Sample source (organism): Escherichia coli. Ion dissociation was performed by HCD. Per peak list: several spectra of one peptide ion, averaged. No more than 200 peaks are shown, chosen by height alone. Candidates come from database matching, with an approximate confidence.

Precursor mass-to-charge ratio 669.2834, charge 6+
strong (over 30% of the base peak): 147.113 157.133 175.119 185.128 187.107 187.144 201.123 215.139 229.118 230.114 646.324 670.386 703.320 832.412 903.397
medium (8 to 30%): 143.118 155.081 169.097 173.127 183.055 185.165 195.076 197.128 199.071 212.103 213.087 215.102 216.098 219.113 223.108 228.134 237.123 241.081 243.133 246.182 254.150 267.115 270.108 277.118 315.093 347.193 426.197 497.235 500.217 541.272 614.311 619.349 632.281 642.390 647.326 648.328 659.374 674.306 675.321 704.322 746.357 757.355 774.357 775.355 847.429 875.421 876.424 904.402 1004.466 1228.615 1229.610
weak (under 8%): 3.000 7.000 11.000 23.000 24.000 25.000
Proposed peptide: RVDTC(cam)AAEFATDTAYMYSTYEEEC(cam)EANPSTDREK
Posterior probability: 60%
Annotated peaks:
* 903.397 = b8
* 832.412 = y7
* 703.320 = b6
* 147.113 = y1
* 904.402 = b8 isotope
* 774.357 = b7
* 704.322 = b6 isotope
* 775.355 = b7 isotope
* 675.321 = a6
* 746.357 = a7
* 632.281 = b5